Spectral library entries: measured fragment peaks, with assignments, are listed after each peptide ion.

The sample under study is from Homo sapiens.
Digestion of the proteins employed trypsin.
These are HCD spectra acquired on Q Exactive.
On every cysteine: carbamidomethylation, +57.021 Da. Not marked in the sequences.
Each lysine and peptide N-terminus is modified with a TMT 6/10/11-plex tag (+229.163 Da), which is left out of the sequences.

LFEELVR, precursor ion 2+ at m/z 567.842
102.056	27	imm. E
110.072	26	?
112.088	10	imm. R-NH3
115.087	8	?
116.071	12	?
120.081	27	imm. F
136.076	35	?
142.098	8	?
155.082	8	?
157.134	7	?
158.093	20	y1-NH3
175.120	93	y1
188.160	10	?
198.077	11	?
215.140	8	?
230.171	93	cleaved tag
231.099	8	?
250.656	7	?
257.162	15	y2-NH3
277.119	10	?
301.208	11	?
307.198	7	?
315.260	20	a1
343.255	30	b1
372.245	11	?
376.277	66	?
387.273	20	y3
389.274	7	?
406.162	11	internal FEE
472.312	10	b2-H2O
489.362	48	?
490.314	20	?
500.305	70	?
516.316	19	y4
529.319	15	?
537.282	10	?
585.395	6	?
591.374	7	a3
604.391	32	?
613.389	42	?
619.367	39	b3
620.378	11	?
645.354	7	y5
675.426	31	?
676.441	8	?
684.426	26	?
699.426	12	?
720.414	19	a4
748.410	100	b4
767.465	18	?
785.475	13	?
788.510	6	?
792.426	24	y6
817.424	9	?
833.494	9	a5
861.494	45	b5
896.509	7	?
905.510	14	?
914.517	20	?
959.525	12	?
960.529	16	?
962.538	8	?
976.546	12	?
977.548	80	?
Confidence: almost certain

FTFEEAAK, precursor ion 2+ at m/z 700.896
110.072	6	?
120.081	3	imm. F
173.150	8	?
175.156	4	?
186.153	5	?
188.160	7	?
229.167	2	?
230.171	100	cleaved tag
239.115	7	?
290.082	2	?
329.117	2	?
349.245	18	a1
352.200	2	?
358.230	6	?
376.277	40	y1
377.239	30	b1
434.261	2	?
447.251	2	?
447.313	22	y2
450.294	6	a2
473.329	14	?
478.286	21	b2
502.284	17	?
518.352	23	y3
571.365	3	?
573.363	16	?
574.374	9	?
597.359	6	a3
601.352	31	?
625.358	10	b3
647.398	14	y4
672.426	2	?
678.368	7	?
691.890	4	prec-H2O²⁺
692.392	5	prec-H2O²⁺ 13C
726.407	8	a4
735.388	12	?
754.399	21	b4
755.413	11	?
758.426	2	y5-H2O
760.473	2	?
773.433	8	?
776.441	13	y5
855.449	7	a5
883.441	25	b5
903.512	2	?
904.512	3	?
923.505	14	y6
932.511	4	?
954.479	17	b6
1024.552	18	y7
1025.535	19	?
1026.519	7	?
1043.526	5	?
1048.617	4	?
1153.618	2	?
1171.633	11	?
1225.658	2	?
1226.637	3	?
1227.634	6	?
1242.642	7	?
1243.656	16	?
1244.663	33	?
1245.667	39	?
Confidence: almost certain